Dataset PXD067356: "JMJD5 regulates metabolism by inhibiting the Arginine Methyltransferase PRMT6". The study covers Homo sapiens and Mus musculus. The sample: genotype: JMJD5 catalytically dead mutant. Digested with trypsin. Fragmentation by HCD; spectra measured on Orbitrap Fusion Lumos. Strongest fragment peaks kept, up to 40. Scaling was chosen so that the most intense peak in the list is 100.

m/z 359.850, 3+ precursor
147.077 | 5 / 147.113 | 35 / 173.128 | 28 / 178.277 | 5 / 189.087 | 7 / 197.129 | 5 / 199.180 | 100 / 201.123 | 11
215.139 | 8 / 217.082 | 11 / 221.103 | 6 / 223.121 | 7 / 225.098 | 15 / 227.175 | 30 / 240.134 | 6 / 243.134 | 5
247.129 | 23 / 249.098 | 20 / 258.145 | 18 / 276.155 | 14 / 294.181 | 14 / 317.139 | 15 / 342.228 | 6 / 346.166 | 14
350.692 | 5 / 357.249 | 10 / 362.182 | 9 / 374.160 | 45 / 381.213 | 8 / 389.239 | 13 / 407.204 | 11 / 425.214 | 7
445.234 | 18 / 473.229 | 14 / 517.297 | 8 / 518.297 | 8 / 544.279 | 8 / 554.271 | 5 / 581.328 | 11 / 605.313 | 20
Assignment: RC[+57.0215]GVSELEK [secure, 99%]
PTMs: carbamidomethylation on C2
Elemental formula: C43H76N14O16S
Theoretical neutral mass: 1076.5284 Da
Bond coverage: 6 of 8
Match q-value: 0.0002
Stretches of unproven order: R1-C2, S5-E6
Peak labels: 374.160 [b3], 147.113 [y1], 605.313 [y5], 445.234 [a4], 258.145 [y2-18], 317.139 [b2], 276.155 [y2], 346.166 [a3], 473.229 [b4], 389.239 [y3]